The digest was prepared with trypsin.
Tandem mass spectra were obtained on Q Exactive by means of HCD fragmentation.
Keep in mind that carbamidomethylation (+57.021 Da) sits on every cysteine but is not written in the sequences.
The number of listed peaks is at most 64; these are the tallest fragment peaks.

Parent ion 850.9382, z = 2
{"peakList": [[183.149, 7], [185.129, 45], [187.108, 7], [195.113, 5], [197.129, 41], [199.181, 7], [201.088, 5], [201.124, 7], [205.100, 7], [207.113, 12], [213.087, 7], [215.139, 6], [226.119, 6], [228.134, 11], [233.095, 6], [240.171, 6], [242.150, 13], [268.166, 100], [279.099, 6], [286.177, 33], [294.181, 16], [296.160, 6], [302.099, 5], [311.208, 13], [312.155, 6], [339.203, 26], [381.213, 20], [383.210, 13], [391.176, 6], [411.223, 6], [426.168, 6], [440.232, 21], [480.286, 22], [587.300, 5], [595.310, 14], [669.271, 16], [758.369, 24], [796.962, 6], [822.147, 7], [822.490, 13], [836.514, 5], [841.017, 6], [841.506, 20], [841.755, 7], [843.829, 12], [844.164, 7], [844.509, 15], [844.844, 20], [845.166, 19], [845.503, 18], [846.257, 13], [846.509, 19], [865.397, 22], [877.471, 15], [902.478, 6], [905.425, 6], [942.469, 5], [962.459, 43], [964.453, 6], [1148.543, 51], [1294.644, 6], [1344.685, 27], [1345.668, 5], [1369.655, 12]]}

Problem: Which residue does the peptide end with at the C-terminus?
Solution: Lysine (K)

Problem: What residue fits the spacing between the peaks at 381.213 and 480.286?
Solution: Observed difference: 99.073. Matching residue: valine (V). Residue mass: 99.068.

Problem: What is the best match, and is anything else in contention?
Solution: ALTAPVWGFYDVSFK
Confidence: 0.99

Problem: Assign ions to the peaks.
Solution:
185.129: b2
187.108: VS internal
197.129: PV internal
215.139: LT internal
268.166: b3-H2O
279.099: YD internal
286.177: b3
294.181: y2
339.203: b4-H2O
381.213: y3
383.210: PVW internal
391.176: WGF internal
426.168: FYD internal
440.232: PVWG internal
480.286: y4
587.300: PVWGF internal
595.310: y5
758.369: y6
962.459: y8
1148.543: y9

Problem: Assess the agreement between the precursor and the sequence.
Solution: Compared with the calculated m/z (850.9378), the error amounts to +0.5 ppm.